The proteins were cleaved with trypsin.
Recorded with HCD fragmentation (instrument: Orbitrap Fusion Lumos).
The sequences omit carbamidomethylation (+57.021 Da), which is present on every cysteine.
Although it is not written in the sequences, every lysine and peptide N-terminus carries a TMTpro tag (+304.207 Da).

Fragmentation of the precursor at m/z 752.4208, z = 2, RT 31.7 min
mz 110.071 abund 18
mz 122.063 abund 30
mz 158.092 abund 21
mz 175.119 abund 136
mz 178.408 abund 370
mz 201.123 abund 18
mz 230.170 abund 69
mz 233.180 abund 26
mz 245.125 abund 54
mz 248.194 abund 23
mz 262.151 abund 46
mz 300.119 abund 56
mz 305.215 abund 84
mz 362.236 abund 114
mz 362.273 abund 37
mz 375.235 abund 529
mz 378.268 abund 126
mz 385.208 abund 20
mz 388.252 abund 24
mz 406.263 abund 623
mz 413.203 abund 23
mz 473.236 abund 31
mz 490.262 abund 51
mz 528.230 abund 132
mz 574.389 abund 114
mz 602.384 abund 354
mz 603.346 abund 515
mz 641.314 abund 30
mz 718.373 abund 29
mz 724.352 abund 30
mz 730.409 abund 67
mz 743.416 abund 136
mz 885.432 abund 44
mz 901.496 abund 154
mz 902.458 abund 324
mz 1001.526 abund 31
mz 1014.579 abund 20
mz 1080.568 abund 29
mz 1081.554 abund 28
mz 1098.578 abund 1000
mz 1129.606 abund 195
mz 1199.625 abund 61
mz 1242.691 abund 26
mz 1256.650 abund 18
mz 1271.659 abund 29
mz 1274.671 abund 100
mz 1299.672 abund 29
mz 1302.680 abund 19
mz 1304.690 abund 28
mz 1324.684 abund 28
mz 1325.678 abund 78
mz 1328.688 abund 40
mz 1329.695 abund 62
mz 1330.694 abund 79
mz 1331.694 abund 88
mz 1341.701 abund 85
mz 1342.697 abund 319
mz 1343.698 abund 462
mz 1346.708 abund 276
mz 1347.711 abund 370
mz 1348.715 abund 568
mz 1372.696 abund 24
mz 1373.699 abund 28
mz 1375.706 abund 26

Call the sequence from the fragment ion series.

Neutral mass 1502.827 Da (precursor m/z 752.4208, 2+).

In the y series, reading runs from the C-terminus and begins at water plus a proton (19.018):
y1 175.119: +156.101 = R
y2 262.151: +87.032 = S
y3 375.235: +113.084 = L/I
y4 490.262: +115.027 = D
y5 603.346: +113.084 = L/I
y6 718.373: +115.027 = D
y8 902.458: +184.085 = tentatively P + S, order unknown
y9 1001.526: +99.068 = V
y10 1098.578: +97.052 = P
Delta mass, final y ion to intact peptide (MH+): 405.26 = T with the terminal +304.21

b series read N-terminus first; origin at a proton (1.007):
b1 406.263: +405.256 = T with the terminal +304.21
b3 602.384: +196.121 = tentatively P + V, order unknown
b ion 901.496: +299.112 = a gap, left open
b ion 1014.579: +113.083 = L/I
b ion 1129.606: +115.027 = D
b ion 1242.691: +113.085 = L/I
Beyond the last b ion, up to the whole peptide (MH+, less water): 243.13 = tentatively R + S, order unknown

From these steps alone: TPV<gap 184.085>DLDLSR. L stands for leucine or isoleucine, which have the same mass.

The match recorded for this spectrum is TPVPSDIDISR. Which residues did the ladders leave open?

The gap of 184.085 is PS, calculated 184.085.
Calculated mass 1502.827 Da; observed 1502.827 Da.

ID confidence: very strong
Identified fragments:
m/z 175.119: y1
m/z 262.151: y2
m/z 375.235: y3
m/z 490.262: y4
m/z 603.346: y5
m/z 718.373: y6
m/z 902.458: y8
m/z 1001.526: y9
m/z 1098.578: y10
m/z 406.263: b1
m/z 602.384: b3
m/z 901.496: b6
m/z 1014.579: b7
m/z 1129.606: b8
m/z 1242.691: b9
m/z 158.092: y1-NH3
m/z 245.125: y2-NH3
m/z 473.236: y4-NH3
m/z 885.432: y8-NH3
m/z 1080.568: y10-H2O
m/z 1081.554: y10-NH3
m/z 378.268: a1
m/z 574.389: a3
m/z 743.416: precursor-H2O++
m/z 201.123: int(IS)
m/z 300.119: int(PSD)
m/z 413.203: int(PSDI)
m/z 528.230: int(PSDID)
m/z 641.314: int(PSDIDI)
m/z 305.215: cleaved tag